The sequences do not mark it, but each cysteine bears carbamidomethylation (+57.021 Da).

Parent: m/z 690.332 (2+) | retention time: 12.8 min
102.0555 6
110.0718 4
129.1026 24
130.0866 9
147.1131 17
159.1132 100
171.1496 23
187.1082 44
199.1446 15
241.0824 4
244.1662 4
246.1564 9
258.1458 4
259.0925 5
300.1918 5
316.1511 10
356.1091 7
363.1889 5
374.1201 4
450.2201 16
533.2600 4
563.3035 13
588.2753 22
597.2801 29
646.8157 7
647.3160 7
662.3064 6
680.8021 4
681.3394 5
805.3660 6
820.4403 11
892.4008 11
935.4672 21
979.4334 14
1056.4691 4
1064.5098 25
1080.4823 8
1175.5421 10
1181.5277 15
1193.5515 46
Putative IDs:
* SVEEDEKISSEK (confidence 0.99)
Modifications: none
Calculated monoisotopic mass: 1378.6464 Da
Backbone bonds with an ion: 9 of 11
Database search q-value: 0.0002
Protein: Ankyrin repeat domain-containing protein 36B-like (LOC116300812, A0A6P8IFX8)
Protein positions: 430-441
Precursor neutral mass: 1378.649 Da
Residues whose order the peaks leave open: E6-K7, S10-E11
Fragment matches: 147.1131 y1+, 363.1889 y3+, 450.2201 y4+, 563.3035 y5+, 820.4403 y7+, 935.4672 y8+, 1064.5098 y9+, 1193.5515 y10+, 597.2801 y10++, 646.8157 y11++, 187.1082 b2+, 316.1511 b3+, 129.1026 y1-H2O+, 130.0866 y1-NH3+, 258.1458 y2-H2O+, 1175.5421 y10-H2O+, 588.2753 y10-H2O++, 159.1132 a2+, 241.0824 int EE-H2O, 259.0925 int EE, 356.1091 int EED-H2O, 374.1201 int EED, 102.0555 immonium E, 647.3160 y11++ isotope

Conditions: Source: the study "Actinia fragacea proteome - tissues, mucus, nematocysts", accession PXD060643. The biological material was derived from Actinia fragacea. Experimental condition: extract: SDT buffer protein extract, trypsin digest. Proteins were proteolysed with trypsin. Fragmentation was carried out by HCD, with Q Exactive HF as the instrument.